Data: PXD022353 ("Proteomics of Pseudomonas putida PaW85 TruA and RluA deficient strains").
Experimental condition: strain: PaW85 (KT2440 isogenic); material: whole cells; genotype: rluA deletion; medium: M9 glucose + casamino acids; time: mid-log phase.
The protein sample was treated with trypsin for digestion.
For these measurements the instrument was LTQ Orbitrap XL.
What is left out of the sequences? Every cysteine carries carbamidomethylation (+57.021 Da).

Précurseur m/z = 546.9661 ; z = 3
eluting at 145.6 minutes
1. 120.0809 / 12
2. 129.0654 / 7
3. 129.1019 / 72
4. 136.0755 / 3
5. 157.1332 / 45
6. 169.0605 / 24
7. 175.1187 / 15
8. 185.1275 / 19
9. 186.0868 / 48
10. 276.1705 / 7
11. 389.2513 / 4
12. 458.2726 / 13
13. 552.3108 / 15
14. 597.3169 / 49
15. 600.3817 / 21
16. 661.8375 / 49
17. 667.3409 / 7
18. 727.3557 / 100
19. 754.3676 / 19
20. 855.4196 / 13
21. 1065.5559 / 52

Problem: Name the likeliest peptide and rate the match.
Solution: GQLFKPITSDYTLR
Estimated confidence: confident, 99%

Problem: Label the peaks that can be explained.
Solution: 120.0809 is imm(F); 136.0755 is imm(Y); 169.0605 is b2-NH3; 175.1187 is y1; 186.0868 is b2; 389.2513 is y3; 552.3108 is y4; 667.3409 is y5; 754.3676 is y6; 855.4196 is y7; 1065.5559 is y9

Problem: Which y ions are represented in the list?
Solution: y1, y3, y4, y5, y6, y7 and y9.